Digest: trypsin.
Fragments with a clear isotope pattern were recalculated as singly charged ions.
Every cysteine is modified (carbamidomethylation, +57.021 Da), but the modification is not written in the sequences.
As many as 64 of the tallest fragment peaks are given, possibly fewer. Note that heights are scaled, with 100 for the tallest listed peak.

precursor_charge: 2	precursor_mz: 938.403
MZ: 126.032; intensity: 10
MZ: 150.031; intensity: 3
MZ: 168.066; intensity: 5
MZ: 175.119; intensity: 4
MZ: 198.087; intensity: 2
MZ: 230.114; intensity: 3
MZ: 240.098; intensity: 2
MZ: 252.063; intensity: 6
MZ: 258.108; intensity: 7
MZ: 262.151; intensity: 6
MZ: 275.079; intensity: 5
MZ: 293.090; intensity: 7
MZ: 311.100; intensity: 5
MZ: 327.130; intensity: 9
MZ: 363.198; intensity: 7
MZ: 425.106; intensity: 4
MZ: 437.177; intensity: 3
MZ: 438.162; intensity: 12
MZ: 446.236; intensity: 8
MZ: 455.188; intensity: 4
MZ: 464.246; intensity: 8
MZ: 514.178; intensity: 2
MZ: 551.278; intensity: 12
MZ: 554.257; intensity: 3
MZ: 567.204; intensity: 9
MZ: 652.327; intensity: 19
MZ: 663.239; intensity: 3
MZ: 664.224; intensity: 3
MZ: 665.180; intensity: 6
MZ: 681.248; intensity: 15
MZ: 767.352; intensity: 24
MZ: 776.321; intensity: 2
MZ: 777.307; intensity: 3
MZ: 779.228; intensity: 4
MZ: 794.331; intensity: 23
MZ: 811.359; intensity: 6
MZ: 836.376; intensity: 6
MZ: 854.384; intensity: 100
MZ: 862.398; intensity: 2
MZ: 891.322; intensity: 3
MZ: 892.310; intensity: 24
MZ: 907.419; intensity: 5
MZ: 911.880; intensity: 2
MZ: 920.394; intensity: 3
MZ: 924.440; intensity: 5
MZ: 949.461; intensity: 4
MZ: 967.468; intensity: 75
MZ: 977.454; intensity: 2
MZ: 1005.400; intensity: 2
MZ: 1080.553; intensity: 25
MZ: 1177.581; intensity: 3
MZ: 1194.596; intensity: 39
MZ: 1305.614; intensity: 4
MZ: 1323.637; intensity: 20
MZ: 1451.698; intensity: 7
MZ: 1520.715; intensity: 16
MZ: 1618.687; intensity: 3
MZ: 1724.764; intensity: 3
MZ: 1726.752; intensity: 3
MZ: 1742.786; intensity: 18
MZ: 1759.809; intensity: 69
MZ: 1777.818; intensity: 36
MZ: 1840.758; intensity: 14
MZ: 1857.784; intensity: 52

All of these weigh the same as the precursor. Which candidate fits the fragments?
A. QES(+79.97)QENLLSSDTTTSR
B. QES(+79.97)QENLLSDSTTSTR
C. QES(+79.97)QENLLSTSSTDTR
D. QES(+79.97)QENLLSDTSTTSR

D; QES(+79.97)QENLLSDTSTTSR.

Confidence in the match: firm, 99%
Fragment annotation:
ion	m/z
y1 +R	175.12
y2 +S	262.15
y3 +T	363.20
y4 +T	464.25
y5 +S	551.28
y6 +T	652.33
y7 +D	767.35
y8 +S	854.38
y9 +L	967.47
y10 +L	1080.55
y11 +N	1194.60
y12 +E	1323.64
y13 +Q	1451.70
y14 +S(+79.97)	1618.69
b2 +QE	258.11
b3 +S(+79.97)	425.11
y4-H2O	446.24
y8-H2O	836.38
y9-H2O	949.46
y14-H3PO4	1520.72
b2-H2O	240.10
b3-H3PO4	327.13
b4-H3PO4	455.19
b5-NH3	665.18
b6-NH3	779.23
b7-H3PO4	811.36
b7-H2O	891.32
b7-NH3	892.31
b8-H3PO4	924.44
b8-NH3	1005.40
a2	230.11